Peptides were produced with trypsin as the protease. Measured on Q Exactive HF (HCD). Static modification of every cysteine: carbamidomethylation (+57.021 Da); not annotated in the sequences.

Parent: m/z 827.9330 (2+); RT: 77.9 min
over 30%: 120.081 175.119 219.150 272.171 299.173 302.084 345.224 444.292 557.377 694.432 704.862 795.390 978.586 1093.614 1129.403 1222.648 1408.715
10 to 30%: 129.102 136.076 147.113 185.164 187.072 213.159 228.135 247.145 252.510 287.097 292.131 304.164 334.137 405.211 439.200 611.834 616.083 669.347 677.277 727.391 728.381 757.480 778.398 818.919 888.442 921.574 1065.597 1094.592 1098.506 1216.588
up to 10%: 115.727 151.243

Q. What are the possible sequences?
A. VFGEEDGGGIHIVGIR
Confidence: secure

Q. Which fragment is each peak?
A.
175.119  y1
345.224  y3
444.292  y4
557.377  y5
694.432  y6
921.574  y9
978.586  y10
1093.614  y11
1222.648  y12
611.834  y12^2+
1408.715  y14
704.862  y14^2+
778.398  y15^2+
247.145  b2
304.164  b3
677.277  b6
219.150  a2
818.919  precursor-H2O^2+
185.164  int IV-CO
187.072  int GE
213.159  int IV
228.135  int GGI
287.097  int DGGG
334.137  int FGE
120.081  imm(F)

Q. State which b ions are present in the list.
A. b2, b3 and b6.